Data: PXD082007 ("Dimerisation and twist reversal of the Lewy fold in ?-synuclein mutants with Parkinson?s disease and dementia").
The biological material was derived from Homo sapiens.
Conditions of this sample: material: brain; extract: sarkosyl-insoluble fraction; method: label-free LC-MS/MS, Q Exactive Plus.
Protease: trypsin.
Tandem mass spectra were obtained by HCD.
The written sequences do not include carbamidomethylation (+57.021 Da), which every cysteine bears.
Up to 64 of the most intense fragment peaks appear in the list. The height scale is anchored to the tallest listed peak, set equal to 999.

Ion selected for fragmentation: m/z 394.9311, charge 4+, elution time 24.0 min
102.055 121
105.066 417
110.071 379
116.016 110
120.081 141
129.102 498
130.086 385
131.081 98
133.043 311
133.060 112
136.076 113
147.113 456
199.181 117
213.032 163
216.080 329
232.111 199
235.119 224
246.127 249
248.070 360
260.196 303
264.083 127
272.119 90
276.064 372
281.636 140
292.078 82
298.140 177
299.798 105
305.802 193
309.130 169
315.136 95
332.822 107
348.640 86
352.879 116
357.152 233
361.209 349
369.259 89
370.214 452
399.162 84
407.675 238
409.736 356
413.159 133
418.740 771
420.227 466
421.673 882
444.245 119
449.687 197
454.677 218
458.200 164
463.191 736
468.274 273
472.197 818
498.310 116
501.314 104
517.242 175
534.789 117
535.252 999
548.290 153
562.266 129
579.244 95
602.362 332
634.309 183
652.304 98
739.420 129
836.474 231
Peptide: CMHRQETVDCLK (99%)
Modifications: only the fixed ones
Calculated monoisotopic mass: 1575.6956 Da
Intensity explained: 51%
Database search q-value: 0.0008
Peptide ends: one end was not made by the enzyme
Residues whose order the peaks leave open: C1-M2, H3-Q5
Fragment assignments: 102.055: immonium E, 110.071: immonium H, 129.102: y1-H2O, 130.086: y1-NH3, 133.043: a1, 147.113: y1, 248.070: DC-CO internal, 260.196: y2, 264.083: a2, 276.064: DC internal, 292.078: b2, 315.136: b7 3+, 348.640: b5-NH3 2+, 357.152: b5 2+, 413.159: b6-NH3 2+, 420.227: y3, 421.673: b6 2+, 463.191: b7-H2O 2+, 472.197: b7 2+, 517.242: y4-H2O, 535.252: y4, 579.244: b9 2+, 634.309: y10-H2O 2+